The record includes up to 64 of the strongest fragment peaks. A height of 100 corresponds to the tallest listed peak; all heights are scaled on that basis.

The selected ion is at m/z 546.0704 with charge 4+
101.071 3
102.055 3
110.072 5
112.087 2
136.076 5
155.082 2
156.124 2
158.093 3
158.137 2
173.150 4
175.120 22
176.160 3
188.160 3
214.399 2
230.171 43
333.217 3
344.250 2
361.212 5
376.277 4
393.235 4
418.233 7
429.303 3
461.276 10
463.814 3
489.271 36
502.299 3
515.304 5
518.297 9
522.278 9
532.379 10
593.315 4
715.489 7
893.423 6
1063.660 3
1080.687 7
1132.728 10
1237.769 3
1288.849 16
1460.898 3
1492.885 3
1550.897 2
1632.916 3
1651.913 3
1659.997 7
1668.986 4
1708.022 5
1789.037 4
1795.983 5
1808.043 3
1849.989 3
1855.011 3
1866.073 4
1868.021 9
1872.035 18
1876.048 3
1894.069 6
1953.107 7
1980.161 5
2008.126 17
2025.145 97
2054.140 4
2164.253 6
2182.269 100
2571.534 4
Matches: {"[+229.1629]-YEAQGDK[+229.1629]AK[+229.1629]QSIR": "99%"}
Mods: a TMT 6/10/11-plex tag on the N-terminus, a TMT 6/10/11-plex tag on K7 and a TMT 6/10/11-plex tag on K9 | Precursor mass error: +0.1 ppm | Share of listed intensity explained: 24% | Bonds covered: 7 of 12 | Stretches of unproven order: G5-D6, K7-S11
Explained peaks: 230.171 whole tag, 175.120 y1, 1288.849 y7, 522.278 b2, 1659.997 y11, 893.423 b6, 1894.069 b11, 136.076 imm(Y), 1789.037 y12, 1866.073 a11, 393.235 b1, 593.315 b3, 158.093 y1-NH3, 101.071 imm(Q), 102.055 imm(E), 1460.898 y9, 1876.048 b11-H2O, 112.087 imm(R-NH3)

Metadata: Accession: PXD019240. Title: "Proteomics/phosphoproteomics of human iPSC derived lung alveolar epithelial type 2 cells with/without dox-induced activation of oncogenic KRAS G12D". The sample was obtained from Homo sapiens. Recorded for this sample: strain: iPSC line with NKX2-1 GFP and SFTPC tdTomato reporters; material: iPSC-derived alveolar epithelial type 2 cells; genotype: doxycycline-inducible KRAS G12D in AAVS1; extract: whole proteome; tmt mix: doxycycline vs vehicle. The enzyme used for digestion was trypsin. Instrument for these spectra: Q Exactive HF-X. Peaks come from MaxQuant's processed lists, in which most multiply charged fragments are given as 1+.